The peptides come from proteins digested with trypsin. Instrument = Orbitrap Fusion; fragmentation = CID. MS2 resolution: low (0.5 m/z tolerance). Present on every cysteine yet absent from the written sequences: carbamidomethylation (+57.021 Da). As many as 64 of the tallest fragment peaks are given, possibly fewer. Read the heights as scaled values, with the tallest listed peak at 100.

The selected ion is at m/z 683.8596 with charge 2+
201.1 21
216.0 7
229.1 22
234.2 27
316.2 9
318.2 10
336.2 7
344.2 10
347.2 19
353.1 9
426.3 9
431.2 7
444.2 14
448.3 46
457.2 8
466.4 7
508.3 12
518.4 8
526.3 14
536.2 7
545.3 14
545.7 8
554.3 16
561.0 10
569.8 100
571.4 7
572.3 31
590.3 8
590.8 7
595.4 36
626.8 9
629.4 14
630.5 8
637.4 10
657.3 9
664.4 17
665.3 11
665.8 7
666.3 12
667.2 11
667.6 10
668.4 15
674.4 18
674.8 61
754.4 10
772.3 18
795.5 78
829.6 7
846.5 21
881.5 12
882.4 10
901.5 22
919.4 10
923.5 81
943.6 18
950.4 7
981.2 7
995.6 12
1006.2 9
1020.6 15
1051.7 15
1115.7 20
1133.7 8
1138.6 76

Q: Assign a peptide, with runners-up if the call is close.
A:
1) DISQQISFTLSK (secure)

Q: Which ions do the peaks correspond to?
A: {"234.2": "y2", "347.2": "y3", "448.3": "y4", "595.4": "y5", "795.5": "y7", "923.5": "y8", "1051.7": "y9", "526.3": "y9^2", "1138.6": "y10", "569.8": "y10^2", "229.1": "b2", "316.2": "b3", "444.2": "b4", "572.3": "b5", "772.3": "b7", "919.4": "b8", "1020.6": "b9", "1133.7": "b10", "216.0": "y2-H2O", "431.2": "y4-NH3", "554.3": "b5-H2O", "754.4": "b7-H2O", "901.5": "b8-H2O", "1115.7": "b10-H2O", "201.1": "a2", "674.8": "precursor-H2O^2"}

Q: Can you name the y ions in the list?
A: y2, y3, y4, y5, y7, y8, y9 and y10.

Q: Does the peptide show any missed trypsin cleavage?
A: No.

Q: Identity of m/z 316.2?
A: At m/z 316.2: b3, corresponding to the first 3 residues (DIS), charge 1+.

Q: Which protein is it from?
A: CBS domain-containing protein (AB1Y20_004148, A0AB34J731), residues 156 to 167.